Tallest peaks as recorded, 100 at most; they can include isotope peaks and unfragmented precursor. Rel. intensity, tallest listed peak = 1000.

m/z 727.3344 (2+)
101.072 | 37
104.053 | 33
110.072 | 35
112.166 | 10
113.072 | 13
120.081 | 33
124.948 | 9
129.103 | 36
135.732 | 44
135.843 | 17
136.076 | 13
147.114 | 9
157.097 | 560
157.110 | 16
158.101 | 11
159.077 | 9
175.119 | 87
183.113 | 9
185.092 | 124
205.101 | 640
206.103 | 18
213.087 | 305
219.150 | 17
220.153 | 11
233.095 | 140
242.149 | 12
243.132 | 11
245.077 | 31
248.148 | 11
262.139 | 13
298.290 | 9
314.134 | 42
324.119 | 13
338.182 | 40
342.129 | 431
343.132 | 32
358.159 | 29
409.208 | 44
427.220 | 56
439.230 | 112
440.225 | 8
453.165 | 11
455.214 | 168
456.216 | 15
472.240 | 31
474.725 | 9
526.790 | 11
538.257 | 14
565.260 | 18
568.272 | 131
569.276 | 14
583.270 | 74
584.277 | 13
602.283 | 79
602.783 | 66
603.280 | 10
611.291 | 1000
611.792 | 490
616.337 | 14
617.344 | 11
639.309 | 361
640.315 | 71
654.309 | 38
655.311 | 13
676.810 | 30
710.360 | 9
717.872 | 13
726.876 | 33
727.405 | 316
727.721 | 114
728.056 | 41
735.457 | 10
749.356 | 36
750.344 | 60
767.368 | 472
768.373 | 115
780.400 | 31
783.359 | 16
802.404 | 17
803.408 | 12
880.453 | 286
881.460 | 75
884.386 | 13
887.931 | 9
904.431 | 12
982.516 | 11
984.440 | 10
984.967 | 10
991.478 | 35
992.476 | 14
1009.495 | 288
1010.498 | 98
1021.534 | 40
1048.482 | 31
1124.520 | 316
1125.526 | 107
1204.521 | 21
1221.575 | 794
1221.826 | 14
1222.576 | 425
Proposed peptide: TMPDELQAETYR
Match confidence: 99%
Formula: C61H96N16O23S | Calculated monoisotopic mass: 1452.6555 Da | Explained intensity: 80% | Cleavages seen: 11 of 11 | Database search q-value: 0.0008 | From protein: Ketol-acid reductoisomerase (NADP(+)) (ilvC, A1B2W3) | Position in protein: 80-91 | Species: Paracoccus denitrificans
Annotated peaks:
175.119 y1
338.182 y2
439.230 y3
568.272 y4
639.309 y5
767.368 y6
880.453 y7
1009.495 y8
1124.520 y9
1221.575 y10
611.291 y10++
676.810 y11++
233.095 b2
157.110 y1-H2O
749.356 y6-H2O
750.344 y6-NH3
991.478 y8-H2O
602.283 y10-H2O++
205.101 a2
185.092 internal PD-CO
213.087 internal PD
242.149 internal LQ
243.132 internal EL
245.077 internal DE
324.119 internal PDE-H2O
342.129 internal PDE
358.159 internal DEL
455.214 internal PDEL
583.270 internal PDELQ
654.309 internal PDELQA
101.072 immonium Q
104.053 immonium M
136.076 immonium Y
206.103 a2 13C
343.132 internal PDE 13C
456.216 internal PDEL 13C
569.276 y4 13C
584.277 internal PDELQ 13C
602.783 y10-H2O++ 13C
603.280 y10-H2O++ 13C2
611.792 y10++ 13C
640.315 y5 13C
655.311 internal PDELQA 13C
768.373 y6 13C
881.460 y7 13C
992.476 y8-H2O 13C
1010.498 y8 13C
1125.526 y9 13C
1222.576 y10 13C

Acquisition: The origin of the sample is Paracoccus denitrificans SD1. Conditions of this sample: material: cells. Cleaved with trypsin. Note that the data were acquired on Orbitrap Exploris 480 with HCD fragmentation.